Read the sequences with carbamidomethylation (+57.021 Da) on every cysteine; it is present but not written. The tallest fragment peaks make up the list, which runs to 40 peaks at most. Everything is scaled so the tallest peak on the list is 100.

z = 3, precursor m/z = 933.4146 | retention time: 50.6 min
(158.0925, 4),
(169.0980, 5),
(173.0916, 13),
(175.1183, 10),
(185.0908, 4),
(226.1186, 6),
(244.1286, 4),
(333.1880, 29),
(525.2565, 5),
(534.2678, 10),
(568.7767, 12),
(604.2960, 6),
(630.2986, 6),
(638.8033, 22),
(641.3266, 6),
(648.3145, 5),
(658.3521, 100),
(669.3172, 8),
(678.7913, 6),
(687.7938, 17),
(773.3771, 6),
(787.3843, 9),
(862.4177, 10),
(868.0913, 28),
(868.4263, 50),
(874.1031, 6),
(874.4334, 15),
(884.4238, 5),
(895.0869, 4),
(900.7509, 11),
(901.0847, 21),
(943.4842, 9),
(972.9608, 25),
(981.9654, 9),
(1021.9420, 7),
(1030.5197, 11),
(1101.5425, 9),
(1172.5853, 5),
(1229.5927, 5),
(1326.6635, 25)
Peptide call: TAAPS(ph)PDRRDSAS(ph)PGAASGLDPLDSAR
Posterior probability: 0.65
Could also be: TAAPSPDRRDS(ph)AS(ph)PGAASGLDPLDSAR, probability 0.30
From protein: Potassium/sodium hyperpolarization-activated cyclic nucleotide-gated channel 2 (Hcn2, O88703) | Residues: 830-856 | Taxon: Mus musculus
Ion assignments (top candidate): 658.3521 = y6, 333.1880 = y3, 1326.6635 = y14, 901.0847 = precursor-98(3+) isotope, 687.7938 = b13-98(2+), 173.0916 = b2, 568.7767 = b11-98(2+), 1030.5197 = y10, 900.7509 = precursor-98(3+), 175.1183 = y1, 943.4842 = y9, 1101.5425 = y11, 1021.9420 = b21-98(2+), 226.1186 = b3-18, 773.3771 = y7, 604.2960 = b12-98(2+), 641.3266 = y6-17, 169.0980 = internal-AP, 525.2565 = b10-98(2+), 1172.5853 = y12, 244.1286 = b3, 158.0925 = y1-17

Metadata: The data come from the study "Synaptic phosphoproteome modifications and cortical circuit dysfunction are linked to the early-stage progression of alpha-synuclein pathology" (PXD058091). The specimen is from Mus musculus. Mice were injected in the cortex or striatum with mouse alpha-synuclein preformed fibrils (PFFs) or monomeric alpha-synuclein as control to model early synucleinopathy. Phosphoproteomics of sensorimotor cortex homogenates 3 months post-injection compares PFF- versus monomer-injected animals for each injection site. Recorded for this sample: strain: C57; material: sensorimotor cortex homogenate; treatment: monomeric alpha-synuclein (control); time: 3 months post-injection; extract: phosphopeptide enrichment (PolyMAC). enzyme=trypsin. Acquisition details: instrument Orbitrap Fusion Lumos, fragmentation HCD.